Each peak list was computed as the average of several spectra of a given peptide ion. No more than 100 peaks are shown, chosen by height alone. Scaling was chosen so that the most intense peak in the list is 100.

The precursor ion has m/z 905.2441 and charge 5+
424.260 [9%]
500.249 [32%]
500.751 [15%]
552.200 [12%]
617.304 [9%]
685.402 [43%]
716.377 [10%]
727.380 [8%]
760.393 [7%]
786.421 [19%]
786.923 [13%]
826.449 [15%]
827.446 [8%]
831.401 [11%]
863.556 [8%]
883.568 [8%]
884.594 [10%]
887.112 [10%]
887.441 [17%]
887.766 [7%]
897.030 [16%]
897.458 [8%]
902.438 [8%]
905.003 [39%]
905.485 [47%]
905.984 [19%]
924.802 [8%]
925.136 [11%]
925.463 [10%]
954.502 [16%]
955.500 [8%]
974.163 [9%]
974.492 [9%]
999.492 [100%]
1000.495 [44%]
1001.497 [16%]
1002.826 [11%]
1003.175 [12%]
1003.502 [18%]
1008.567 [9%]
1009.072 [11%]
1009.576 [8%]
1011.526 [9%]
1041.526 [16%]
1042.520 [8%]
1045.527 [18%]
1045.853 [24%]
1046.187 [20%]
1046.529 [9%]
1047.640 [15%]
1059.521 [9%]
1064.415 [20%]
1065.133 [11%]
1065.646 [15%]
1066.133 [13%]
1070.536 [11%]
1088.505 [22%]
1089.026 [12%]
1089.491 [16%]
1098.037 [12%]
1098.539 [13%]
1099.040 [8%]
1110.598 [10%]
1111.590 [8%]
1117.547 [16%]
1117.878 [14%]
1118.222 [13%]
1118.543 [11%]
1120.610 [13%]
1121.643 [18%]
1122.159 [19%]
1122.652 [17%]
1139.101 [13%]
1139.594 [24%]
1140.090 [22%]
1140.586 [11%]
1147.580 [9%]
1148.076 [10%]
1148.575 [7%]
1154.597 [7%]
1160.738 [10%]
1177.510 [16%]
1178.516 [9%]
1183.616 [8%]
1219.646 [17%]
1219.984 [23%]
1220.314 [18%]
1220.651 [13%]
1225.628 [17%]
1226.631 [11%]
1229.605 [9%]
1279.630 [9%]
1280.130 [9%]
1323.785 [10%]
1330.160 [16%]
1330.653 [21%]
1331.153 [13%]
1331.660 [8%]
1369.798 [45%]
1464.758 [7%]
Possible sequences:
1) YLGASIYFSGLSEGASFITTYVGHNAEDPYKLANIMEHDLK [0.90]
Monoisotopic mass: 4521.1839 Da | Explained intensity: 46%
Fragment ions:
m/z 999.492: y8
m/z 1000.495: y8 iso1
m/z 500.249: y8²⁺
m/z 1045.853: y28³⁺ iso1
m/z 1088.505: y29³⁺
m/z 1330.653: y23²⁺ iso1
m/z 1046.187: y28³⁺ iso2
m/z 786.421: y13²⁺
m/z 1003.502: y26³⁺ iso2
m/z 1045.527: y28³⁺
m/z 887.441: y23³⁺ iso1
m/z 1117.547: y30³⁺
m/z 1041.526: b10-H2O
m/z 1001.497: y8 iso2
m/z 1330.160: y23²⁺
m/z 500.751: y8²⁺ iso1
m/z 1117.878: y30³⁺ iso1
m/z 1331.153: y23²⁺ iso2
m/z 1118.222: y30³⁺ iso2
m/z 1098.539: y19²⁺ iso1
m/z 786.923: y13²⁺ iso1
m/z 1089.026: y19-H2O²⁺
m/z 1098.037: y19²⁺
m/z 1003.175: y26³⁺ iso1
m/z 1002.826: y26³⁺
m/z 1070.536: y9
m/z 925.136: y24³⁺ iso1
m/z 1118.543: y30³⁺ iso3
m/z 925.463: y24³⁺ iso2
m/z 1148.076: y20²⁺ iso1
m/z 887.112: y23³⁺
m/z 1059.521: b10
m/z 1147.580: y20²⁺
m/z 1046.529: y28³⁺ iso3
m/z 1279.630: y22²⁺
m/z 1280.130: y22²⁺ iso1
m/z 924.802: y24³⁺
m/z 1099.040: y19²⁺ iso2
m/z 1183.616: y10
m/z 1042.520: b10-H2O iso1
m/z 897.458: b8-H2O
m/z 1331.660: y23²⁺ iso3
m/z 1148.575: y20²⁺ iso2
m/z 887.766: y23³⁺ iso2
m/z 1154.597: b11-H2O

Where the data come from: organism=Escherichia coli. Spectra were acquired by HCD fragmentation.